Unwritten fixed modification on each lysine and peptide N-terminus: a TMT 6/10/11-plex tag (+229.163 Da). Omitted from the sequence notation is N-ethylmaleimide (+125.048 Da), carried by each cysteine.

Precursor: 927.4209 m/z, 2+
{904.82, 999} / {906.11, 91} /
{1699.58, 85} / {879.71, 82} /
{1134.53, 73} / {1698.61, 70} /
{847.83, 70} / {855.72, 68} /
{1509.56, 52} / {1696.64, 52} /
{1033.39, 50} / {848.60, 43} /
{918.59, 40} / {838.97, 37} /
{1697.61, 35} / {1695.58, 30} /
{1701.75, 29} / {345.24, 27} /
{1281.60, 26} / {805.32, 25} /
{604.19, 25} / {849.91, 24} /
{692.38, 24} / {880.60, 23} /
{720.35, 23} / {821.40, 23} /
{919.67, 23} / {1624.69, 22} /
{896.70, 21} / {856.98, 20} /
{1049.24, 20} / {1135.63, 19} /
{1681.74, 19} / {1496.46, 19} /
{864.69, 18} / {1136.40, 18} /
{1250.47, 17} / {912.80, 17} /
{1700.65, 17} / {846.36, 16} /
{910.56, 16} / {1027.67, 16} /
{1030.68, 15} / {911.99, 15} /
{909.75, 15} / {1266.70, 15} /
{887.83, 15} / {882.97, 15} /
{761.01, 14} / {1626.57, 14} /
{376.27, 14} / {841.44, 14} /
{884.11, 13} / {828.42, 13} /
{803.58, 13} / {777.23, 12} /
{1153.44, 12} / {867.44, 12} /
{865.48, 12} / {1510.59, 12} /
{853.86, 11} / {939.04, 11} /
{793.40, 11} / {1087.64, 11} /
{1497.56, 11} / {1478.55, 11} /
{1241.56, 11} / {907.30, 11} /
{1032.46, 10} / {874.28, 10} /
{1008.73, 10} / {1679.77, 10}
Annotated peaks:
  376.27 y1 +K
  604.19 y2 +C
  805.32 y4 +SN
  1033.39 y5 +C
  1134.53 y6 +T
  1281.60 y7 +F
  1509.56 y8 +C
  345.24 b1 +D
  720.35 b3 +CF
  821.40 b4 +T
  1478.55 b8
  692.38 a3
  918.59 precursor-H2O^2+
  1135.63 y6 isotope
  1510.59 y8 isotope
Best candidate: DCFTCSNCK
Match confidence: highly likely, 90%
Other contenders: n/a
Formula: C73[13C]8H122N16[15N]2O25S3
Calculated monoisotopic mass: 1852.8200 Da
Precursor error: +3.9 ppm
Bond coverage: 7 of 8
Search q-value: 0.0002
Protein: Four and a half LIM domains protein 1 (Fhl1, P97447)
Protein positions: 125-133
Organism: Mus musculus
Precursor neutral mass: 1852.827 Da
Order not fixed by the main ion series: S6-N7

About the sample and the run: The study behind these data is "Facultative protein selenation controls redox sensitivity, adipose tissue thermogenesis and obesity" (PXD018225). Source species: Mus musculus. Cleaved with trypsin. The fragmentation method was CID, and the measurements were made on LTQ Orbitrap Velos. Low-resolution MS/MS; allow 0.5 m/z on fragment masses.